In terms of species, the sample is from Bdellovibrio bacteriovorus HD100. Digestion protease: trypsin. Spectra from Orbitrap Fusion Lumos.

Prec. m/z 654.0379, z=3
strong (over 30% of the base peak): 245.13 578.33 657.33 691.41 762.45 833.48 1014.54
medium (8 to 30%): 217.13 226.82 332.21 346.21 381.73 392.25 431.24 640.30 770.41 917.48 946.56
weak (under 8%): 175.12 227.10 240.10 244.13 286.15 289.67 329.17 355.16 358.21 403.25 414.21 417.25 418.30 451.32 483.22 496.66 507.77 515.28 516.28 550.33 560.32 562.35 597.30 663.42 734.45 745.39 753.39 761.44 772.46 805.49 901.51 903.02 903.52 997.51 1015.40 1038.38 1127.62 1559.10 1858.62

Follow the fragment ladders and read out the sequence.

The neutral mass calculated from the precursor m/z 654.0379 and charge 3+ is 1959.092 Da.

y series, C-terminal residue first, counted from water plus a proton (19.018):
y1 175.12: +156.10 = R
y3 431.24: +256.12 = a gap consistent with Q + Q
y5 657.33: +226.09 = a gap (could be E + P, in either order)
y6 770.41: +113.08 = L/I
y7 917.48: +147.07 = F
y8 1014.54: +97.06 = P
y9 1127.62: +113.08 = L/I
From the final y ion to the whole peptide (MH+): 832.48 = an unassigned stretch

b series, read from the N-terminus, starting from a proton (1.007):
b1 392.25: +391.24 = S with the terminal +304.21
b2 578.33: +186.08 = W
b3 691.41: +113.08 = L/I
b4 762.45: +71.04 = A
b5 833.48: +71.03 = A
b6 946.56: +113.08 = L/I

From these steps alone: (tmtpro)-SWLAALPFL[226.09 Da][256.12 Da]R. Leu and Ile weigh the same, so both are written L.

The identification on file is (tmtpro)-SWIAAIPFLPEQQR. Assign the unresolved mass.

226.09 Da is PE, whose residues add up to 226.095.
256.12 Da is QQ, whose residues add up to 256.117.
The peptide's calculated mass is 1959.090 Da.

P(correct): 99%
Peak annotations: y8 at 1014.54; y5 at 657.33; b5 at 833.48; b4 at 762.45; b2 at 578.33; b3 at 691.41; internal PF at 245.13; internal PF-CO at 217.13; y6 at 770.41; y7 at 917.48; b1 at 392.25; b6 at 946.56; y5-NH3 at 640.30; y3 at 431.24; internal IPF at 358.21; y5^2 at 329.17; y1 at 175.12; internal PEQ at 355.16; a5 at 805.49; y8^2 at 507.77; internal PEQQ at 483.22; a2 at 550.33; b2-H2O at 560.32; a4 at 734.45; a3 at 663.42; y3-NH3 at 414.21; y6-NH3 at 753.39; y9 at 1127.62; y8-NH3 at 997.51; y2-NH3 at 286.15; internal PE at 227.10